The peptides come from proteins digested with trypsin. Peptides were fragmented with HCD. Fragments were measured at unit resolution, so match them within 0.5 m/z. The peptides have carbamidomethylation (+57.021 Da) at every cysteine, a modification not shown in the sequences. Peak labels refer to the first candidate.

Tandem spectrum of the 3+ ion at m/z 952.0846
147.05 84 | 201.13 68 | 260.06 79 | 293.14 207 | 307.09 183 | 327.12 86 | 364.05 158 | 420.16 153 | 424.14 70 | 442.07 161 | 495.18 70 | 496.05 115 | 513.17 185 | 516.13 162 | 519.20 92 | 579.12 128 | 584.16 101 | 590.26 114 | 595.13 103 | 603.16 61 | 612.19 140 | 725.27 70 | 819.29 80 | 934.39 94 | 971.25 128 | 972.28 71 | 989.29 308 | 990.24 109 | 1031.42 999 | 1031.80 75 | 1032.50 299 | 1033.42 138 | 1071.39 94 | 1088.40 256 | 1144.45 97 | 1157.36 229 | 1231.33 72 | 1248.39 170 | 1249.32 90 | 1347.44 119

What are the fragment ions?
147.05 y1, 201.13 b2, 260.06 y4^2+, 307.09 y2, 420.16 y3, 495.18 b9^2+, 516.13 b5, 519.20 y4, 590.26 y5, 819.29 y7, 934.39 y8, 971.25 b9-H2O, 989.29 b9, 990.24 b9 iso1, 1031.42 y9, 1071.39 b10-NH3, 1088.40 b10, 1144.45 y10, 1231.33 b11-NH3, 1248.39 b11, 1249.32 b11 iso1, 1347.44 b12

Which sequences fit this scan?
  VTGEEEDNDVCVYEALPDNDAVLCK [0.99]

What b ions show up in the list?
b2, b5, b9, b10, b11 and b12.

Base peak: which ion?
Ion y9 is the peak at m/z 1031.42: the last 9 residues (PDNDAVLCK), charge 1+.

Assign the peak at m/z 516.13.
It is b5 at m/z 516.13: the first 5 residues (VTGEE), charge 1+.

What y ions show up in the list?
y1, y2, y3, y4, y5, y7, y8, y9 and y10.